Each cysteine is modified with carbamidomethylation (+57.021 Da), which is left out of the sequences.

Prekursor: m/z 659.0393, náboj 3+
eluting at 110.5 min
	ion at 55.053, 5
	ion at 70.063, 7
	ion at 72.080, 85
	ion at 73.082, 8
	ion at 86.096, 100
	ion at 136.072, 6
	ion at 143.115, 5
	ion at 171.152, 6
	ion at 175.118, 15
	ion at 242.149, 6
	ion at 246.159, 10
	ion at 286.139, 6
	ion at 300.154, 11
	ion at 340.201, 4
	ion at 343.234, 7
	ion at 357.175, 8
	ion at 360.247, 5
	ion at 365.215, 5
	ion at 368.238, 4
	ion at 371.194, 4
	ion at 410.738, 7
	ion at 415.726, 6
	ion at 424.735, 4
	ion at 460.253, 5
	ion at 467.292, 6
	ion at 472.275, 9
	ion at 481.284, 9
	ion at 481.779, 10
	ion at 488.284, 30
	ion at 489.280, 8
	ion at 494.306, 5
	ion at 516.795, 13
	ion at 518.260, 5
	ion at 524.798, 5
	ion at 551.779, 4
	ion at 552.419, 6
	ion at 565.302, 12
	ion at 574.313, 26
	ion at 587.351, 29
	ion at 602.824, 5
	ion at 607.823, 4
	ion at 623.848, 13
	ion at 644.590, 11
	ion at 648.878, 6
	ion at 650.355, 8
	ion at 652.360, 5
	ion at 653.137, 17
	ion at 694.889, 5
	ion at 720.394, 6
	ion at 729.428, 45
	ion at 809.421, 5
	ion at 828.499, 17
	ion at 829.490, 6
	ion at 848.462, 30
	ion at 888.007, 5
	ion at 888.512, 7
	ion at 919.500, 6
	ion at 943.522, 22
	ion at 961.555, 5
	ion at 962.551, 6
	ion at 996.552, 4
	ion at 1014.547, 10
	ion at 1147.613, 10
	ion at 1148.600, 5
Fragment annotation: 175.118 = y_1 +R | 246.159 = y_2 +A | 488.284 = y_4 +EL | 587.351 = y_5 +V | 729.428 = y_7 +AA | 365.215 = y_7^2 | 828.499 = y_8 +V | 943.522 = y_9 +D | 1014.547 = y_10 +A | 720.394 = b_7 | 848.462 = b_9 +GA | 424.735 = b_9^2 | 961.555 = b_10 +L | 481.284 = b_10^2 | 516.795 = b_11^2 +A | 1147.613 = b_12 +D | 574.313 = b_12^2 | 623.848 = b_13^2 +V | 694.889 = b_15^2 +AA | 996.552 = y_10-H2O | 415.726 = b_9-H2O^2 | 472.275 = b_10-H2O^2 | 565.302 = b_12-H2O^2 | 650.355 = b_14-H2O^2 | 242.149 = internal-LGA | 286.139 = internal-ADV | 300.154 = internal-LAD | 357.175 = internal-ADVA | 371.194 = internal-ALAD | 70.063 = imm. P | 72.080 = imm. V | 86.096 = imm. L/I | 73.082 = imm. V 13C | 962.551 = b_10 13C
Peptide: TPHGTLLGALADVAAVELAR
Probability: 99%
Formula: C87H147N25O27
Matched intensity: 76%
Backbone bonds with an ion: 10 of 19
From protein: Acetyl-CoA acetyltransferase (yqeF, I3RAB8)
Location: 12-31
Neutral mass: 1974.096 Da
Order not fixed by the main ion series: T1-L7, G8-A9, E17-L18

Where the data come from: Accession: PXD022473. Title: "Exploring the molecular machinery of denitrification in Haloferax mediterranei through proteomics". Organism: Haloferax mediterranei ATCC 33500. Membrane pellet solubilised with Triton X-100, enriched by DEAE-Sepharose then Q-Sepharose; TCA precipitation, reduction, alkylation, trypsin in-solution digestion, C18 desalting; Agilent 1290 LC with AdvanceBio peptide mapping column, 6550 QTOF, positive ESI, Auto MS/MS top 20. Recorded for this sample: strain: R-4 (ATCC 33500); material: membrane fraction (detergent micelles); genotype: wild type; treatment: anaerobic with 50 mM nitrate (denitrifying); time: 6 days anaerobic incubation; medium: 20% salt water with 0.5% yeast extract; extract: Triton X-100 solubilised membrane proteins; method: reversed-phase peptide LC, positive ESI QTOF, Auto MS/MS. Proteolysis was carried out with trypsin. Fragmented using CID.